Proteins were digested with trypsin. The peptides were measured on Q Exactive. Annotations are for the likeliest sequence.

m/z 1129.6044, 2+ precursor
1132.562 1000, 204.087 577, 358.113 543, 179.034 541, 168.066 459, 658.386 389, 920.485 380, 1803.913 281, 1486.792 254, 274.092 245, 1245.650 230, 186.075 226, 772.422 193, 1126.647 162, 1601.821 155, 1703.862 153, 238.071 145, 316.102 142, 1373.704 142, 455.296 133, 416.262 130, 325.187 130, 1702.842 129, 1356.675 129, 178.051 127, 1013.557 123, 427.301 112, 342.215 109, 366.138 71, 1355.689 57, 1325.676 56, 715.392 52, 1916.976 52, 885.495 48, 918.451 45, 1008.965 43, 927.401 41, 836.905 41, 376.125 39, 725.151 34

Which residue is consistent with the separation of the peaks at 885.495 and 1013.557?
Delta = 128.062; match: glutamine (Q) (residue mass 128.059).

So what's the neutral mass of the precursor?
The m/z less the proton mass (1.00728), all multiplied by 2, is 2257.194 Da.

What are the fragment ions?
| m/z | ion |
|---|---|
| 416.262 | y4 |
| 658.386 | y6 |
| 920.485 | y8 |
| 1132.562 | y10 |
| 1245.650 | y11 |
| 1373.704 | y12 |
| 1486.792 | y13 |
| 1601.821 | y14 |
| 1803.913 | y16 |
| 1916.976 | y17 |
| 342.215 | b3 |
| 455.296 | b4 |
| 772.422 | b7 |
| 885.495 | b8 |
| 1013.557 | b9 |
| 1126.647 | b10 |
| 1355.689 | y12-H2O |
| 1356.675 | y12-NH3 |
| 325.187 | b3-NH3 |
| 427.301 | a4 |

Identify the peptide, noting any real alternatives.
KNVITTDIQIPDFDLEAGIR
P(correct): 99%
Lower-ranked matches: none

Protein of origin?
Apolipoprotein B-100 (LOC123723740, A0A1S3M8S7), residues 1034 to 1053; number of other genes with the same peptide: 1.